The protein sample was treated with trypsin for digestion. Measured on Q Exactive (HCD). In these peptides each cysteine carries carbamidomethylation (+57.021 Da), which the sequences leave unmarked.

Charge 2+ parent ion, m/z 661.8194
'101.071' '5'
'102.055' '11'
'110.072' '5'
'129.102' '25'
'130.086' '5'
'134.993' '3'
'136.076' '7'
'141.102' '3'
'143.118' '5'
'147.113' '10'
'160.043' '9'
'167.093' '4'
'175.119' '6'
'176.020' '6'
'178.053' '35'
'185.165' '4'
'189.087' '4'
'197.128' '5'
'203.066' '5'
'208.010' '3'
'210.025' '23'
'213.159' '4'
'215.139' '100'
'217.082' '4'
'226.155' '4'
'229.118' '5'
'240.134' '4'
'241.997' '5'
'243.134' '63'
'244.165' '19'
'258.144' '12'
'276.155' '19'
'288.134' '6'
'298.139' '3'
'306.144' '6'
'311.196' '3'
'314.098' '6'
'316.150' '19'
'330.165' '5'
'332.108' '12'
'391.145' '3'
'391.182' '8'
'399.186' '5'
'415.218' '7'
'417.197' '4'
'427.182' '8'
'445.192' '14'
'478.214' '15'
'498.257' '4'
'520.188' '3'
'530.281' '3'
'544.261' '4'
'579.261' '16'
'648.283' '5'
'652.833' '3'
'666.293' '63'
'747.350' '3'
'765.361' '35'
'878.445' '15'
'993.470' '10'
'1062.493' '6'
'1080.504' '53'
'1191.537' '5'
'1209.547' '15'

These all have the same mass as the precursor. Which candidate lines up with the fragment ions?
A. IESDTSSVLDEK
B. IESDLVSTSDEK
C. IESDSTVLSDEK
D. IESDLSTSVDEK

Final answer: B, IESDLVSTSDEK. The number of matched b and y ions is 10 for A, 14 for B, 11 for C and 11 for D.

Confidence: confident
Fragment matches: 102.055 = immonium E, 129.102 = y1-H2O, 130.086 = y1-NH3, 147.113 = y1, 185.165 = internal LV-CO, 189.087 = internal ST, 203.066 = internal SD, 213.159 = internal LV, 215.139 = a2, 217.082 = internal ES, 229.118 = internal DL, 243.134 = b2, 258.144 = y2-H2O, 276.155 = y2, 298.139 = internal SDL-H2O, 314.098 = internal ESD-H2O, 316.150 = internal SDL, 330.165 = b3, 332.108 = internal ESD, 391.145 = internal STSD, 391.182 = y3, 415.218 = internal SDLV, 417.197 = a4, 427.182 = b4-H2O, 445.192 = b4, 478.214 = y4, 579.261 = y5, 648.283 = y6-H2O, 666.293 = y6, 747.350 = y7-H2O, 765.361 = y7, 878.445 = y8, 993.470 = y9, 1062.493 = y10-H2O, 1080.504 = y10, 1191.537 = y11-H2O, 1209.547 = y11